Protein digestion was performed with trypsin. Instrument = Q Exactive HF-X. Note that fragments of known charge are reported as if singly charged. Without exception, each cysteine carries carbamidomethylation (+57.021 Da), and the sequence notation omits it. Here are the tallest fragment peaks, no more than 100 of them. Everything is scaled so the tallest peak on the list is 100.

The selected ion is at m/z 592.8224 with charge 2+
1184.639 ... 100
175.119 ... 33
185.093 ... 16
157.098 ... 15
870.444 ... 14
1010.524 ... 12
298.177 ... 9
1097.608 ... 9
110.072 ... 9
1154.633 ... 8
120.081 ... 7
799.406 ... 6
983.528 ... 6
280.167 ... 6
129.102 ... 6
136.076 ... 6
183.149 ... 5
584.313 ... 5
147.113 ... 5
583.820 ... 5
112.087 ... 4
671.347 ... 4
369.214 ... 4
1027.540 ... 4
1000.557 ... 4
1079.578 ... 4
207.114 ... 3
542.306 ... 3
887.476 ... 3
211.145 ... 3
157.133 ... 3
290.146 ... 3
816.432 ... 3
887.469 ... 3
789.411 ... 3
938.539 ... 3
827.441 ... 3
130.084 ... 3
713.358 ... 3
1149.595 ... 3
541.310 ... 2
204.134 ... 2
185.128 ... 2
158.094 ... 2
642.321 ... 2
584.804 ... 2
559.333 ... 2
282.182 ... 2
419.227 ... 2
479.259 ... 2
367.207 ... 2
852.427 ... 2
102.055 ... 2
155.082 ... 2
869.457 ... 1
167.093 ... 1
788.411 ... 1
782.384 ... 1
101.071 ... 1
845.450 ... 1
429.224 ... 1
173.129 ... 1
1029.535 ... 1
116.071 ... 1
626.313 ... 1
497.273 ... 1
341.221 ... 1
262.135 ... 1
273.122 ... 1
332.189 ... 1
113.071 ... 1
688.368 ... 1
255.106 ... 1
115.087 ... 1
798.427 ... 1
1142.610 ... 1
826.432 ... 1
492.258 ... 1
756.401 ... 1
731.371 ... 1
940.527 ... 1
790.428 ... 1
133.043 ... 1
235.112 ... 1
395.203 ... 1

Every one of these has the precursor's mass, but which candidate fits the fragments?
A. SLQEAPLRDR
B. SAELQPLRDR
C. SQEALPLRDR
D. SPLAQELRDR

SPLAQELRDR, candidate D.

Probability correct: 0.99
Annotation:
1184.639 prec
175.119 y1
185.093 b2
157.098 a2
870.444 y7-NH3
1010.524 b9
298.177 b3
1097.608 y9
799.406 y6-NH3
983.528 y8-NH3
280.167 b3-H2O
183.149 internal PL-CO
584.313 prec-NH3^2
583.820 prec-H2O^2
112.087 immonium R-NH3
671.347 y5-NH3
369.214 b4
1000.557 y8
542.306 y4-NH3
211.145 internal PL
157.133 internal LA-CO
290.146 y2
816.432 y6
887.469 y7
185.128 internal LA
158.094 y1-NH3
559.333 y4
282.182 internal PLA
479.259 b5-H2O
102.055 immonium E
869.457 y7-H2O
101.071 immonium Q
429.224 y3-NH3
626.313 b6
497.273 b5
341.221 a4
273.122 y2-NH3
688.368 y5
798.427 y6-H2O